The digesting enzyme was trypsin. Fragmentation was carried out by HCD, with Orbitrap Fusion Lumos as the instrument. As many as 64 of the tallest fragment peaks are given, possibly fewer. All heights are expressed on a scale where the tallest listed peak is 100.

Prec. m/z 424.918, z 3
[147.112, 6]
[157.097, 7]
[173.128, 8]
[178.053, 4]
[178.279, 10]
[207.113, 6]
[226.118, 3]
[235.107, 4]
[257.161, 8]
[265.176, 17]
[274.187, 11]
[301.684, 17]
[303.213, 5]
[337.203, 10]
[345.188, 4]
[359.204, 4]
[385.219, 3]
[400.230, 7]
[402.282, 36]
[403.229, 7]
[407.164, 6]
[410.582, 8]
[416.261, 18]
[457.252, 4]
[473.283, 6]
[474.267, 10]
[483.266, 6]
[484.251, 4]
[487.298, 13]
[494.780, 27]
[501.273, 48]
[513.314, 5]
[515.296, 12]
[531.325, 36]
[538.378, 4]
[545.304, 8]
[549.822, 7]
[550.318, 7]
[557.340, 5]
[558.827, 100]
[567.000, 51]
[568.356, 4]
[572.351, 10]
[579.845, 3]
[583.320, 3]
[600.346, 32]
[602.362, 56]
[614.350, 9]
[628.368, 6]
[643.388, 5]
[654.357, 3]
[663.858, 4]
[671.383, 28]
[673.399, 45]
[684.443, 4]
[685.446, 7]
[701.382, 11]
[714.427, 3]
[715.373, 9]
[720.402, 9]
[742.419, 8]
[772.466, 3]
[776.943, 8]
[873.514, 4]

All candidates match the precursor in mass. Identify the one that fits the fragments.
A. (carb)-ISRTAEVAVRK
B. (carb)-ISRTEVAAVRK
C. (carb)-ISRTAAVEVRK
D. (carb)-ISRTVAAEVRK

Result: D, (carb)-ISRTVAAEVRK. Matches among the b and y ions: 9 for A, 9 for B, 11 for C and 17 for D.

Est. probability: 90%
Marked peaks: 558.827 -> y10^2; 602.362 -> y5; 501.273 -> b4; 673.399 -> y6; 402.282 -> y3; 531.325 -> y4; 600.346 -> b5; 671.383 -> b6; 301.684 -> y5^2; 337.203 -> y6^2; 572.351 -> a5; 742.419 -> b7; 257.161 -> y4-H2O^2; 550.318 -> y10-NH3^2; 157.097 -> b1; 549.822 -> y10-H2O^2; 400.230 -> b3; 147.112 -> y1; 483.266 -> b4-H2O; 473.283 -> a4; 643.388 -> a6; 303.213 -> y2; 513.314 -> y4-H2O; 484.251 -> b4-NH3; 873.514 -> y8; 345.188 -> int. SRT; 714.427 -> a7; 385.219 -> int. EVR; 226.118 -> b2-H2O; 654.357 -> b6-NH3; 772.466 -> y7; 583.320 -> b5-NH3